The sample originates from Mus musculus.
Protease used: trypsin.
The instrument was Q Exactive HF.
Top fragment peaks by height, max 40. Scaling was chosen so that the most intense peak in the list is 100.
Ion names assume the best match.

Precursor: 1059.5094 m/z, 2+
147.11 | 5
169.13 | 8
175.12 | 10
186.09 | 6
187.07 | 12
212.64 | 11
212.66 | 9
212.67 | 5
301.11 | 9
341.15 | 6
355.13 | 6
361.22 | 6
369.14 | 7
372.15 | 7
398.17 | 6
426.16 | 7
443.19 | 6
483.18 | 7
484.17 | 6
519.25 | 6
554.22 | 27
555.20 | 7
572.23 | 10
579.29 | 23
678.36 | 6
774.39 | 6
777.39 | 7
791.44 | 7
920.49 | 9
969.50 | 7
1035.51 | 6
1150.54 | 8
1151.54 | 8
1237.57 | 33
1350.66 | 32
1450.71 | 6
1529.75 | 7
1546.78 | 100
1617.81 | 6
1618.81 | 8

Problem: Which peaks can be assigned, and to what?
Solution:
175.12 → y1 +R
361.22 → y3 +SV
579.29 → y5 +SM
678.36 → y6 +V
791.44 → y7 +L
920.49 → y8 +E
1035.51 → y9 +D
1150.54 → y10 +D
1237.57 → y11 +S
1350.66 → y12 +L
1546.78 → y14 +PV
1617.81 → y15 +A
572.23 → b6
1529.75 → y14-NH3
369.14 → b4-H2O
483.18 → b5-H2O
484.17 → b5-NH3
554.22 → b6-H2O
555.20 → b6-NH3
186.09 → int. NA
187.07 → int. GE
301.11 → int. GEN
372.15 → int. AGEN
1151.54 → y10 M+1
1618.81 → y15 M+1

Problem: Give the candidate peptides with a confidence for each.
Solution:
- EAGENAPVLSDDELVSMSVR | 99%

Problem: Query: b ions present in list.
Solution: b6.

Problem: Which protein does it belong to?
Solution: Transcription factor MafK (Mafk, Q61827), residues 16 to 35.

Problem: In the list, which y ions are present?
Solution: y1, y3, y5, y6, y7, y8, y9, y10, y11, y12, y14 and y15.